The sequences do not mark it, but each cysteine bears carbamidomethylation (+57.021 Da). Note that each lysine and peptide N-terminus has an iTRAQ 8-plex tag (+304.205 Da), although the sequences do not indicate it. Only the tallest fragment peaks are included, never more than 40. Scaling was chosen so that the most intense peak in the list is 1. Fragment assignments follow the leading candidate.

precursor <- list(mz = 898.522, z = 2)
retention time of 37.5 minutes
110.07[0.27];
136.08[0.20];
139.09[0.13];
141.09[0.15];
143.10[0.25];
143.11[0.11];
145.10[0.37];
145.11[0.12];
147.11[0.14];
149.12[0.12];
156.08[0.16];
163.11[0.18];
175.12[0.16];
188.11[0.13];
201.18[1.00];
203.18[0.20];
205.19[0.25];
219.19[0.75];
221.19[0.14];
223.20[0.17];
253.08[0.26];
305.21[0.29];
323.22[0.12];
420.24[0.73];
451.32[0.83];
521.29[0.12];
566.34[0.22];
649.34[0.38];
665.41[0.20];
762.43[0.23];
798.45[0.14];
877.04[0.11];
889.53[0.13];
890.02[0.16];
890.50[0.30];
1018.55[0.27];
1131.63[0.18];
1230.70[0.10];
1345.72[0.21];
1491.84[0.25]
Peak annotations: intact tag = 305.21 | b1 = 420.24 | y1 = 451.32 | b2 = 521.29 | y2 = 566.34 | b3 = 649.34 | y3 = 665.41 | b4 = 762.43 | precursor-NH3++ = 890.02 | b5 = 890.50 | b6 = 1018.55 | b7 = 1131.63 | b8 = 1230.70 | b9 = 1345.72
Candidates:
1) DTQLQQIVDK 99%
Monoisotopic mass: 1795.0301 Da | Backbone bonds with an ion: 9 of 9 | Organism: Penaeus vannamei | Measured neutral mass: 1795.029 Da | Stretches of unproven order: none

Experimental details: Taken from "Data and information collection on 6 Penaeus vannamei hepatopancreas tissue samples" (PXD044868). Sample: Penaeus vannamei. Recorded for this sample: material: hepatopancreas; treatment: white spot syndrome virus infection; time: 12 h post infection. Digestion enzyme: trypsin. Source instrument: Q Exactive HF.